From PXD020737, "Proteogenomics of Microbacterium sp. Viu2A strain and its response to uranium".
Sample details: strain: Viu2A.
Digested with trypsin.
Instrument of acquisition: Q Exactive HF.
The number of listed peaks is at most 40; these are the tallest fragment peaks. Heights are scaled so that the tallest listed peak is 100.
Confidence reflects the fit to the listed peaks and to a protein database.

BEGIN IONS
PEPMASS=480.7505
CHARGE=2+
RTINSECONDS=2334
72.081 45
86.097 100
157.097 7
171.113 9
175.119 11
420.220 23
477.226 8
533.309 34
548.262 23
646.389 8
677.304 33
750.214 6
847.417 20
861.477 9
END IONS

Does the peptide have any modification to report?
Yes. To be listed: carbamidomethylation on C7.

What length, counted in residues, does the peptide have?
The peptide is 9 residues long.

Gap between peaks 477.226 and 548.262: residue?
Gap 71.036: alanine (A), residue mass 71.037.

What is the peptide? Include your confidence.
LGLEAAC[Carbamidomethyl]AR 0.99

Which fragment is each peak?
y1 +R at 175.119; y4 +AC[Carbamidomethyl]A at 477.226; y5 +A at 548.262; y6 +E at 677.304; y8 +GL at 847.417; b2 +LG at 171.113; L/I immonium at 86.097
Apparently also in the isolation window: VGGTILGTSR (2+, m/z 480.78): b2 at 157.097; y4 at 420.220; y5 at 533.309; y6 at 646.389; y9 at 861.477